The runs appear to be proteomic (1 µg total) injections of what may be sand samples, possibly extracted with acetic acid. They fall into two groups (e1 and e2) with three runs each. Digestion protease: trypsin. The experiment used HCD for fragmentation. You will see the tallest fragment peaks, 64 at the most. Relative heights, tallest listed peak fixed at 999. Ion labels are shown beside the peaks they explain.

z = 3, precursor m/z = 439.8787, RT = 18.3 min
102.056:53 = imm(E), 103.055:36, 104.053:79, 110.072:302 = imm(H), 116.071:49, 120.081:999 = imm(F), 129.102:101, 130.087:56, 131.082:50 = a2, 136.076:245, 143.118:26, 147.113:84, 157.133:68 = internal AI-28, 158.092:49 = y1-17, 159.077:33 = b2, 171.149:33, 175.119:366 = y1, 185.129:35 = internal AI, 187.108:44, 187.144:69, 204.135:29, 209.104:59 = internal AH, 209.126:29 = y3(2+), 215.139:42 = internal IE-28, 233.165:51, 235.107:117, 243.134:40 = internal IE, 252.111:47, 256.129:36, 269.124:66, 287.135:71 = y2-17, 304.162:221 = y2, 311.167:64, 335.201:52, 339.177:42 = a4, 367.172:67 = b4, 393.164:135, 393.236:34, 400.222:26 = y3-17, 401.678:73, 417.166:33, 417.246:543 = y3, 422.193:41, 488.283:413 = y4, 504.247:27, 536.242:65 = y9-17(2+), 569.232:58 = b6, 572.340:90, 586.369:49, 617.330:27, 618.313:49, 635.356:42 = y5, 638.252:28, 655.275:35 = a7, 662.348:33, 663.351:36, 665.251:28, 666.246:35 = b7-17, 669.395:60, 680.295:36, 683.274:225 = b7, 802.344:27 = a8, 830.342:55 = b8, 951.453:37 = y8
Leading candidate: ASAHSDNFAIER
Chance of being right: 99%
Calculated mass: 1316.6109 Da; Error: +2.5 ppm; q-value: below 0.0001; Neutral mass: 1316.614 Da; Residues the ladder does not order: A1-S2, A3-H4, S5-D6